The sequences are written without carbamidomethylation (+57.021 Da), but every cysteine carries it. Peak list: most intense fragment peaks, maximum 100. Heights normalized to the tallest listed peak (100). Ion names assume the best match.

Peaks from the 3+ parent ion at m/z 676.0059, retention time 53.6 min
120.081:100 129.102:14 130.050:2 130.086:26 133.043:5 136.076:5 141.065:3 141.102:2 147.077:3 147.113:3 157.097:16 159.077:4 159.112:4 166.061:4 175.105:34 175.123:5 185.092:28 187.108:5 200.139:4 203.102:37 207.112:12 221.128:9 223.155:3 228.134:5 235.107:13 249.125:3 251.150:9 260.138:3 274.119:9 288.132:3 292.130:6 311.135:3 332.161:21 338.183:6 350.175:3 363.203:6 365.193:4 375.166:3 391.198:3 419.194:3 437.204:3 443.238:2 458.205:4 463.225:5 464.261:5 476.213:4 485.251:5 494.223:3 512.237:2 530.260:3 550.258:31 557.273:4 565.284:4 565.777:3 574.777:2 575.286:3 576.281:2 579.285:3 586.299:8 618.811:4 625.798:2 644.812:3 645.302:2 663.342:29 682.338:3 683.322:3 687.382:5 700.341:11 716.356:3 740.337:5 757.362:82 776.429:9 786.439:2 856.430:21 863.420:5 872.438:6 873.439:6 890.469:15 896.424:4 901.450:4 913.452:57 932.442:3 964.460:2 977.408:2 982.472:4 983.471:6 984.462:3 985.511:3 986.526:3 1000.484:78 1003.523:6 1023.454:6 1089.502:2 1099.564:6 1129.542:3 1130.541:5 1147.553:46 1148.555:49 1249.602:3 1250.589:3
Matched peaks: 120.081 -> imm(F) | 550.258 -> y5 | 663.342 -> y6 | 890.469 -> y8 | 776.429 -> y7 | 873.439 -> y8-NH3 | 1023.454 -> b9 | 863.420 -> b8 | 133.043 -> imm(C(cam)) | 463.225 -> y4 | 228.134 -> b5-H2O++ | 187.108 -> b2 | 159.112 -> a2 | 682.338 -> b12++ | 986.526 -> y9-NH3 | 1250.589 -> b11 | 350.175 -> b7-NH3++ | 716.356 -> b7 | 625.798 -> b11++ | 512.237 -> b9++
Proposed sequence: VSTGKQDFCINLISSNSR
Est. probability: 0.99
Not ruled out: none in contention
Modified residues: only the fixed ones; Formula: C84H140N26O30S; Theoretical neutral mass: 2024.9949 Da; Matched intensity: 24%; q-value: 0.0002; Neutral mass: 2024.996 Da
Likely co-fragmented peptide: TTFSGVGNTFYR/2 at m/z 675.33, with 203.102 -> b2 | 338.183 -> y2 | 437.204 -> b4 | 485.251 -> y3 | 494.223 -> b5 | 586.299 -> y4 | 700.341 -> y5 | 757.362 -> y6 | 856.430 -> y7 | 913.452 -> y8 | 1000.484 -> y9 | 1147.553 -> y10

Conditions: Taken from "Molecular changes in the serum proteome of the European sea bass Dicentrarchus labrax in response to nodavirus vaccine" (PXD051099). Species sampled: Dicentrarchus labrax. Conditions of this sample: material: blood serum. Proteolysis was carried out with trypsin. Instrument used: Orbitrap Exploris 480.